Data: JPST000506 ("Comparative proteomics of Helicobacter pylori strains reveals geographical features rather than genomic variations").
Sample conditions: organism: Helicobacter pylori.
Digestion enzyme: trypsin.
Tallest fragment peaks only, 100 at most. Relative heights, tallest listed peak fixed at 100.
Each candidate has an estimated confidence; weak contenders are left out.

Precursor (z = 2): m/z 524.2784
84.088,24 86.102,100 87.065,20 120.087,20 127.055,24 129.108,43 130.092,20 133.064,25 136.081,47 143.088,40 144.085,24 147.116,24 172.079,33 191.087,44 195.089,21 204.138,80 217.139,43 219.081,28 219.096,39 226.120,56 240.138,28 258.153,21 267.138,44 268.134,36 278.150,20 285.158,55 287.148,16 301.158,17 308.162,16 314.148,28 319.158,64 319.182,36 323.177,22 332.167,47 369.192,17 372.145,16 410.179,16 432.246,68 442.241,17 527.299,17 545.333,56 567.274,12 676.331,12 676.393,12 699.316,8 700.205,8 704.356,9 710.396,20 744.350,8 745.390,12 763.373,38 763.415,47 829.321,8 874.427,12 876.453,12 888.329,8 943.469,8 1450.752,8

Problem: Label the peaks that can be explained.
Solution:
| m/z | ion |
|---|---|
| 147.116 | y1 |
| 204.138 | y2 |
| 319.158 | y3 |
| 432.246 | y4 |
| 545.333 | y5 |
| 676.393 | y6 |
| 763.415 | y7 |
| 876.453 | y8 |
| 172.079 | b2 |
| 285.158 | b3 |
| 130.092 | y1-NH3 |
| 301.158 | y3-H2O |
| 527.299 | y5-H2O |
| 745.390 | y7-H2O |
| 267.138 | b3-H2O |
| 268.134 | b3-NH3 |
| 332.167 | LSM internal |

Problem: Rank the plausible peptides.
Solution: NGLSMIIDGK
Chance of being right: 0.99

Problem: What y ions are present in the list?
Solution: y1, y2, y3, y4, y5, y6, y7 and y8.